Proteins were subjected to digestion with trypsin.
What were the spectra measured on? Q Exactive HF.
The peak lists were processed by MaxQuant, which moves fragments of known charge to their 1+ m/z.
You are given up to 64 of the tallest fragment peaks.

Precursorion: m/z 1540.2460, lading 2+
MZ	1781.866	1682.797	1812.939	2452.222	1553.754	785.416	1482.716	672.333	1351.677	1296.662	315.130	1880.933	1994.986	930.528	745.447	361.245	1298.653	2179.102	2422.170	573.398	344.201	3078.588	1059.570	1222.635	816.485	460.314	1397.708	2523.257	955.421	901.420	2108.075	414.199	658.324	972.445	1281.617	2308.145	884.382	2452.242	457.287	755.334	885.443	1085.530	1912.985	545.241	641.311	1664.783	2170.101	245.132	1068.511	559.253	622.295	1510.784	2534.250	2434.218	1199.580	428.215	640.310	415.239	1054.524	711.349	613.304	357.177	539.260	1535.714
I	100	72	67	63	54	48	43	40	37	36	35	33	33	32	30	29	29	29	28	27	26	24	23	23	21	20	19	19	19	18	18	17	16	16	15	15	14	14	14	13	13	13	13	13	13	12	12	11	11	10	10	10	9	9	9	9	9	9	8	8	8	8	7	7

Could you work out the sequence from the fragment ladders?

The precursor ion (m/z 1540.2460, charge 2+) has a neutral mass of 3078.477 Da.

y series, C-terminal residue first, counted from water plus a proton (19.018):
y(n) 361.245: +342.227 = residues left unassigned
y(n) 460.314: +99.069 = V
y(n) 573.398: +113.084 = L/I
y(n) 745.447: +172.049 = maybe D + G; order not shown
y(n) 816.485: +71.038 = A
y(n) 930.528: +114.043 = N
y(n) 1059.570: +129.042 = E
y(n) 1222.635: +163.065 = Y
y(n) 1351.677: +129.042 = E
y(n) 1482.716: +131.039 = M
y(n) 1553.754: +71.038 = A
y(n) 1682.797: +129.043 = E
y(n) 1781.866: +99.069 = V
y(n) 1880.933: +99.067 = V
y(n) 1994.986: +114.053 = N
y(n) 2108.075: +113.089 = L/I
y(n) 2179.102: +71.027 = A
y(n) 2308.145: +129.043 = E
y(n) 2422.170: +114.025 = N
The whole peptide (MH+) lies 657.31 above the last y ion, matching residues left unassigned

With a proton (1.007) as the starting point, the b ladder from the N-terminus reads:
b(n) 315.130: +314.123 = maybe Q + W; order not shown
b(n) 414.199: +99.069 = V
b(n) 545.241: +131.042 = M
b(n) 658.324: +113.083 = L/I
b(n) 972.445: +314.121 = maybe Q + W; order not shown
b(n) 1085.530: +113.085 = L/I
b(n) 1199.580: +114.050 = N
b(n) 1298.653: +99.073 = V
b(n) 1397.708: +99.055 = V

So far the sequence reads (314.123 Da)VMLNEALNVVEAMEYENA(172.049 Da)LV(342.227 Da), with masses in place of the unread parts. Each L may be isoleucine.

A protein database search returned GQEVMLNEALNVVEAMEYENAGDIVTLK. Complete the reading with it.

GQE accounts for the 314.123 gap (calc. 314.123).
GD accounts for the 172.049 gap (calc. 172.048).
TLK accounts for the 342.227 gap (calc. 342.227).
Whole peptide: calculated 3078.489 Da, measured 3078.477.

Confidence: secure
Ions assigned: 245.13 = int(ML); 315.13 = b(3); 344.20 = int(VML); 357.18 = int(QEV); 361.25 = y(3); 414.20 = b(4); 428.22 = int(LNEA); 460.31 = y(4); 545.24 = b(5); 573.40 = y(5); 640.31 = b(6)-H2O; 658.32 = b(6); 745.45 = y(7); 755.33 = b(7)-NH3; 816.49 = y(8); 884.38 = b(8)-NH3; 930.53 = y(9); 955.42 = b(9)-NH3; 972.45 = b(9); 1059.57 = y(10); 1068.51 = b(10)-NH3; 1085.53 = b(10); 1199.58 = b(11); 1222.64 = y(11); 1281.62 = b(12)-NH3; 1298.65 = b(12); 1351.68 = y(12); 1397.71 = b(13); 1482.72 = y(13); 1553.75 = y(14); 1664.78 = y(15)-H2O; 1682.80 = y(15); 1781.87 = y(16); 1880.93 = y(17); 1994.99 = y(18); 2108.08 = y(19); 2179.10 = y(20); 2308.15 = y(21); 2422.17 = y(22)